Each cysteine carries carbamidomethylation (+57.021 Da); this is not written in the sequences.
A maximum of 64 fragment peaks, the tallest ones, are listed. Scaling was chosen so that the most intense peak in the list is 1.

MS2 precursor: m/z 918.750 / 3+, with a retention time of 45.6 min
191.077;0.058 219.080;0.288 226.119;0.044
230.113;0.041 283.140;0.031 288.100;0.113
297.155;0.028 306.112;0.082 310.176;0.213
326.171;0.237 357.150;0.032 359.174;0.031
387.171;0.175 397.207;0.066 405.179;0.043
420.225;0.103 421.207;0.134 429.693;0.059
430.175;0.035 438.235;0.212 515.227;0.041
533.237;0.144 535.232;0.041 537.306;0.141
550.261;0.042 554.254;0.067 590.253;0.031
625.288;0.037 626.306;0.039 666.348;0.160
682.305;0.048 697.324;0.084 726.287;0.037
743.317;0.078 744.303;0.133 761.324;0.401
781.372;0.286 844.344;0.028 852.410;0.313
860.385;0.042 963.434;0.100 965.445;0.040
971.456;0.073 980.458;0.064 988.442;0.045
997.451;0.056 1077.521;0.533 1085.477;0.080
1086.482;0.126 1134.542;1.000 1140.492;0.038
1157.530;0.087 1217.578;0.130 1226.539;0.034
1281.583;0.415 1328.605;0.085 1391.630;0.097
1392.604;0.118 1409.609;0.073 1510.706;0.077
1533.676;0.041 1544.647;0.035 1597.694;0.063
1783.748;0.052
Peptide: M(ox)ASVQGGNPLDASTQM(ox)GPQADEVQYK
Conf.: 99%
PTMs: oxidation on M1 and oxidation on M16 | Formula: C113H180N32O44S2 | Backbone bonds with an ion: 21 of 25 | Source protein: aldehyde dehydrogenase (NAD(+)) (SMACR_03900, A0A8S8ZNS5) | Protein positions: 315-340 | Protein's organism: Sordaria macrospora | Observed mass: 2753.228 Da
Matched peaks:
mz,ion
219.080,b2
226.119,internal PQ
230.113,internal TQ
283.140,internal GPQ
288.100,b3-H2O
297.155,internal PQA
306.112,b3
310.176,y2
326.171,internal PLD
357.150,internal QGGN
387.171,b4-H2O
397.207,internal PLDA
405.179,b4
420.225,y3-H2O
421.207,y3-NH3
430.175,internal QM(ox)GP
438.235,y3
515.227,b5-H2O
533.237,b5
537.306,y4
590.253,b6
666.348,y5
697.324,b8-CH4SO
743.317,b8-H2O
744.303,b8-NH3
761.324,b8
781.372,y6
852.410,y7
963.434,y8-NH3
971.456,b10
980.458,y8
988.442,y18-H2O²⁺
997.451,y18²⁺
1077.521,y9
1086.482,b11
1134.542,y10
1140.492,b12-NH3
1157.530,b12
1217.578,y11-CH4SO
1226.539,b13-H2O
1281.583,y11
1391.630,y12-H2O
1392.604,y12-NH3
1409.609,y12
1510.706,y13
1597.694,y14
1783.748,y16

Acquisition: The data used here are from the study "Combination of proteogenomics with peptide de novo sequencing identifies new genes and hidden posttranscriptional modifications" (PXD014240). The sample originates from Sordaria macrospora. The sample: strain: R19027 (wild type); genotype: wild type; genome: PRJNA391581; material: mycelium; time: 7 days; medium: BMM liquid medium; method: trypsin digestion, pH 8. The digestion used trypsin.